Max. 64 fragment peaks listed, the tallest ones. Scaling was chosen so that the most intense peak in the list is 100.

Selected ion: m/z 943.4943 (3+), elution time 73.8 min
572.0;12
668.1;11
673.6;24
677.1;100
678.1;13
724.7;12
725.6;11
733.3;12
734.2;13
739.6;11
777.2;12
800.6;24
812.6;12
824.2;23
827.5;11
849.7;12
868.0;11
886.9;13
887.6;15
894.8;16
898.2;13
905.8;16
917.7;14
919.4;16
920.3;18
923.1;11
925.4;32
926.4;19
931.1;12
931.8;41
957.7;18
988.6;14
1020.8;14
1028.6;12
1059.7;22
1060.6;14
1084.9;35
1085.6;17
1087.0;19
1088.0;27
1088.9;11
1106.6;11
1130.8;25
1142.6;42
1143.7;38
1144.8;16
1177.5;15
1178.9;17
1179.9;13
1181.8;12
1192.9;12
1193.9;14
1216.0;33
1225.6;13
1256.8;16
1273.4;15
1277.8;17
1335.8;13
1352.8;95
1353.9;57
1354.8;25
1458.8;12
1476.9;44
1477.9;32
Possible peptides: {"LGIDFDKTTGEVSLPINASFDKVFSK": 0.90}
Elemental formula: C129H202N30O41
Mass error: -1.2 ppm
Fragment assignments: 957.7 is y8; 1028.6 is y9 +A; 1142.6 is y10 +N; 572.0 is y10++; 1352.8 is y12 +PI; 677.1 is y12++; 733.3 is y13++ +L; 777.2 is y14++ +S; 1020.8 is y19++; 1084.9 is y20++ +K; 1216.0 is y22++ +FD; 1273.4 is y23++ +D; 1177.5 is b11; 1476.9 is b14 +VSL; 673.6 is b13-H2O++; 1143.7 is y10 iso1; 1353.9 is y12 iso1; 1477.9 is b14 iso1

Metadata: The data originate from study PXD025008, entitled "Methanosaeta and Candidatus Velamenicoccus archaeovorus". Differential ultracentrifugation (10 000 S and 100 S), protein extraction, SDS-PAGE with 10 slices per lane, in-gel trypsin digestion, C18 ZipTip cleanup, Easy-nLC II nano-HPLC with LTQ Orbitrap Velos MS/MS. Sample details: run type: fraction series; organism: Methanosaeta and Candidatus Velamenicoccus archaeovorus (enrichment culture); material: cells; medium: methanogenic medium with limonene as carbon source; extract: 10 000 S pellet (10kS cells); fraction: gel slice 01. Digestion enzyme: trypsin. The spectra come from LTQ Orbitrap Velos, and fragmentation was by CID. Fragment tolerance: 0.5 m/z.